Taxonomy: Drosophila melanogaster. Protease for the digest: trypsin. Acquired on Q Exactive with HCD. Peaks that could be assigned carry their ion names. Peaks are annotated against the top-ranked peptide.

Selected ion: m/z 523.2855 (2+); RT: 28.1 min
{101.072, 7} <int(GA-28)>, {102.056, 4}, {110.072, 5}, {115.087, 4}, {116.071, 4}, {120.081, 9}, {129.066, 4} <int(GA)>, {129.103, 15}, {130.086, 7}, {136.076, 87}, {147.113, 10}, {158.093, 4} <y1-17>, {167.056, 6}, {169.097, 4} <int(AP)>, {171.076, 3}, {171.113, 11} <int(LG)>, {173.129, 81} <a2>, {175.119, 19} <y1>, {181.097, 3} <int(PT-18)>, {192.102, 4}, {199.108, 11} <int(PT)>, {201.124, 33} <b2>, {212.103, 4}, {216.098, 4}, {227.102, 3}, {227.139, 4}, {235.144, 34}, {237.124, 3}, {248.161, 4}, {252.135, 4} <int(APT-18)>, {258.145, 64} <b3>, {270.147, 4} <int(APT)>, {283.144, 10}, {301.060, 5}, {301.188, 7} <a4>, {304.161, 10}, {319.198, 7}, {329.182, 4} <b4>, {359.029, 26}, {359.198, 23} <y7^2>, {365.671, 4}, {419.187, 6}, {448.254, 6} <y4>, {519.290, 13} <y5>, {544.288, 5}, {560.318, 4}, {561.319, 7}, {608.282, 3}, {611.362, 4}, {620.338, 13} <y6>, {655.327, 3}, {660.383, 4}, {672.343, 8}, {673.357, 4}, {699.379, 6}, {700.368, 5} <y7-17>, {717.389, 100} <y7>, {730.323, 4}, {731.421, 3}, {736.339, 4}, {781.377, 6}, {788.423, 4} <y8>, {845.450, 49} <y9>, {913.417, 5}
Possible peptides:
* SLGAPTATATR, 99%
Modifications: none
Elemental formula: C43H76N14O16
Calculated mass: 1044.5564 Da
Error: +0.1 ppm
Explained intensity: 57%
From protein: Pou domain motif 3, isoform F (pdm3, A0A0B4JD55)
Residues: 1029-1039
Precursor neutral mass: 1044.556 Da
Order not shown by the fragments: S1-L2, T8-T10